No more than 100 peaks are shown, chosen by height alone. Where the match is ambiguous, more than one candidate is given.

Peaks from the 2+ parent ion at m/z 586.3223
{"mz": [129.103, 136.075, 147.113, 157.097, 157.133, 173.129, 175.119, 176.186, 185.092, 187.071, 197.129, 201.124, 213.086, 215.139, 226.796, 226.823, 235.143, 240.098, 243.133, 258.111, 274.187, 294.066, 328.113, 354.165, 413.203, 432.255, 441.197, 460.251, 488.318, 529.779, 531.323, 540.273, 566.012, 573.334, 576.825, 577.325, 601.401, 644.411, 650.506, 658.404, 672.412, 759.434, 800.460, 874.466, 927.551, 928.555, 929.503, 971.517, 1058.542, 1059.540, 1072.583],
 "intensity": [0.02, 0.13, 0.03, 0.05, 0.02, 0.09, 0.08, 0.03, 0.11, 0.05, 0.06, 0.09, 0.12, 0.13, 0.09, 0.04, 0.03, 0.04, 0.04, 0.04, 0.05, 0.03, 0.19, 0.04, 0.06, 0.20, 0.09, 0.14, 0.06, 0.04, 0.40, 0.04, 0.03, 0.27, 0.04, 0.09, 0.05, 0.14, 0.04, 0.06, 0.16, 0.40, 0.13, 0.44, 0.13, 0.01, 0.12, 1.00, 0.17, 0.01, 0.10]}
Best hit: ISPDDIVTVGR
Chance of being right: 0.99
Modifications: none; Molecular formula: C50H86N14O18; Calculated monoisotopic mass: 1170.6245 Da; Precursor error: +4.8 ppm; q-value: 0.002; Observed mass: 1170.630 Da; Order not fixed by the main ion series: T8-G10
Identified fragments: int VG-CO (129.103), int VG (157.097), a2 (173.129), y1 (175.119), int SP (185.092), b2 (201.124), int PD (213.086), int PDD (328.113), b4 (413.203), y4 (432.255), int PDDI (441.197), y10++ (529.779), y5 (531.323), parent-H2O++ (577.325), y6 (644.411), y7 (759.434), y8 (874.466), y9 (971.517), y10 (1058.542), y10 13C (1059.540)

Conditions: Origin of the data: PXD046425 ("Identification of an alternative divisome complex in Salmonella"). The biological material was derived from Salmonella enterica subsp. enterica serovar Typhimurium str. SL1344. Sample conditions: strain: SL1344; material: membrane protein pull-down; genotype: deletion of PBP3SAL; medium: LB pH 4.6; time: mid-exponential phase; extract: NP-40 solubilised membrane proteins. The proteins underwent trypsin digestion. Acquired on Orbitrap Exploris 240.